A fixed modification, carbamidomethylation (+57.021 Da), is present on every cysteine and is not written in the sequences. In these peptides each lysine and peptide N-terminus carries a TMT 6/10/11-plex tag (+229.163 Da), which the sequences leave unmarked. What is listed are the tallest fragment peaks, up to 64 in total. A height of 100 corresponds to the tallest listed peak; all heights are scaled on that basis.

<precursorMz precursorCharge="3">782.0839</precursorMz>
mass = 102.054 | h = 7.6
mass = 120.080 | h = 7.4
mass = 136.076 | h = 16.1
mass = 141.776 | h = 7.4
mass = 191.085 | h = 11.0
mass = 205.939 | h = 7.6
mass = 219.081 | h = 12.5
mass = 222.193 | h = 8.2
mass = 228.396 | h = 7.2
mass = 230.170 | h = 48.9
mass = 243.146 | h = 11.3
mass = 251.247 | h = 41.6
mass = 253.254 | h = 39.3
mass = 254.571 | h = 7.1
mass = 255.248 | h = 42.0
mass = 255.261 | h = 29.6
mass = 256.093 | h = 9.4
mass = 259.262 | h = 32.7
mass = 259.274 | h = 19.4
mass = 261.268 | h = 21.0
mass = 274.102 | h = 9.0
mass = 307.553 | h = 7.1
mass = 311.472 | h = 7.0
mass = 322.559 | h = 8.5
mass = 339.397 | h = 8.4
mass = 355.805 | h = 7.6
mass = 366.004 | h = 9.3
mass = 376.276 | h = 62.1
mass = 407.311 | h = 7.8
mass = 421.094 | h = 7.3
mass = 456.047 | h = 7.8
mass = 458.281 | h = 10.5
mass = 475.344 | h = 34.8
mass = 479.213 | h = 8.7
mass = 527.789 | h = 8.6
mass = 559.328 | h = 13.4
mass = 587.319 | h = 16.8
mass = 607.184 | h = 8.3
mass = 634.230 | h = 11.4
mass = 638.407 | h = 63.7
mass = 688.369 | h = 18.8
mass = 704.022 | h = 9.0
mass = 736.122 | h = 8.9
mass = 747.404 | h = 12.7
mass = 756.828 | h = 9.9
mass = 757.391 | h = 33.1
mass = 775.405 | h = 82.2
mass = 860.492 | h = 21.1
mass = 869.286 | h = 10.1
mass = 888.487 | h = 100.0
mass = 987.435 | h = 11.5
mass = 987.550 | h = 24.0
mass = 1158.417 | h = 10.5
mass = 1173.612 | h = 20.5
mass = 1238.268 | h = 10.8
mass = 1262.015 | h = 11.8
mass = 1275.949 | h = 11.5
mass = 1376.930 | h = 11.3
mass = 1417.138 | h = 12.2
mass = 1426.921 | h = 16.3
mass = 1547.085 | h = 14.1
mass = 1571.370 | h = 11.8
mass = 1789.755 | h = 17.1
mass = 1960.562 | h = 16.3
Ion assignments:
102.05: immonium E
136.08: immonium Y
191.09: internal SM-CO
219.08: internal SM
230.17: whole tag
256.09: internal GES-H2O
274.10: internal GES
376.28: y1
458.28: b2
475.34: y2
479.21: internal SDIY
559.33: a3
587.32: b3
638.41: y3
688.37: b4
747.40: a5
757.39: b5-H2O
775.41: b5
860.49: a6
888.49: b6
987.55: b7
1173.61: b9
Plausible peptides:
#1 LDETSLVGESMSDIYVK (0.99)
Modifications: only the fixed ones
Elemental formula: C97[13C]8H172N20[15N]2O35S
Monoisotopic mass: 2343.2285 Da
Mass error: +0.6 ppm
Intensity explained: 53%
Cleavages seen: 10 of 16
From protein: C2 domain-containing protein (MGAL_10B067015, A0A8B6FZ76)
Location: 1187-1203
Organism: Mytilus galloprovincialis

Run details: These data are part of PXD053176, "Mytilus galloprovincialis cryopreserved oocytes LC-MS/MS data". Source species: Mytilus galloprovincialis. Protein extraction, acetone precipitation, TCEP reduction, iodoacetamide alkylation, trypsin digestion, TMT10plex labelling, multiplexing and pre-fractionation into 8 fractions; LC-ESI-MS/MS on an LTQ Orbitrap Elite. Sample conditions: material: oocytes; multiplexed conditions: seawater control, DMSO 1.5 M, ethylene glycol 1.5 M, each cryoprotectant with flash freezing or monitored slow freezing; fraction: 4. The digesting enzyme was trypsin. Note that the instrument was LTQ Orbitrap Elite.